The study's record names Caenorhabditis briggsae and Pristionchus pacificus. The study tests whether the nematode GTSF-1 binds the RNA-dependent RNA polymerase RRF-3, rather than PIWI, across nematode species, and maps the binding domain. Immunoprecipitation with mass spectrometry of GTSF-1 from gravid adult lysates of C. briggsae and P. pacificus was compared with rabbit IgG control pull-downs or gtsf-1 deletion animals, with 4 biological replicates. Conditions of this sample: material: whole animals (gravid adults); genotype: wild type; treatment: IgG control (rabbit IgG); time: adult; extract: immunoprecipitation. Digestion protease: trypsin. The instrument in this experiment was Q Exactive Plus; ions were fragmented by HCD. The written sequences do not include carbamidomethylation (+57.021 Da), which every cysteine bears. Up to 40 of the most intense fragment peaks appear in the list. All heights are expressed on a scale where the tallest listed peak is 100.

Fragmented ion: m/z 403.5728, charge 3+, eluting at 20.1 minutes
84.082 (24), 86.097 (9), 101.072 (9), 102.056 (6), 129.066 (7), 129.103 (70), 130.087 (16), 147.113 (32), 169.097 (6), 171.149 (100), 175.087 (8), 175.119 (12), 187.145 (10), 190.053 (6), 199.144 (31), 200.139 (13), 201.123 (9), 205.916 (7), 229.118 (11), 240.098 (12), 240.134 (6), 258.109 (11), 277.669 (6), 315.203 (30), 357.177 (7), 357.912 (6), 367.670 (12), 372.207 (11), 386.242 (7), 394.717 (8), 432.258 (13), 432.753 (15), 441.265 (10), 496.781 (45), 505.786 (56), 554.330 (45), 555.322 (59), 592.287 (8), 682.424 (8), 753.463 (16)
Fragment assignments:
y1	147.113
y3	315.203
y4	386.242
y6	554.330
y6++	277.669
y7	682.424
y8	753.463
y9++	441.265
y10++	505.786
y11++	555.322
b2	199.144
y1-H2O	129.103
y1-NH3	130.087
y2-H2O	200.139
y2-NH3	201.123
y9-NH3++	432.753
y10-H2O++	496.781
a2	171.149
int. PA	169.097
int. VE	229.118
int. EQ-H2O	240.098
int. PAA	240.134
int. EQ	258.109
int. VEQ	357.177
Imm-K-NH3	84.082
Imm-Q	101.072
Imm-E	102.056
ID: VVEQAKPAAPAK (confidence 99%)
Calculated monoisotopic mass: 1207.6925 Da | Precursor mass error: +3.4 ppm | Explained intensity: 85% | Backbone bonds with an ion: 9 of 11 | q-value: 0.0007 | From protein: Vgln-1 (WBGene00273756, A0A2A6B6I8) | Organism: Pristionchus pacificus | Stretches of unproven order: P7-A8, P10-A11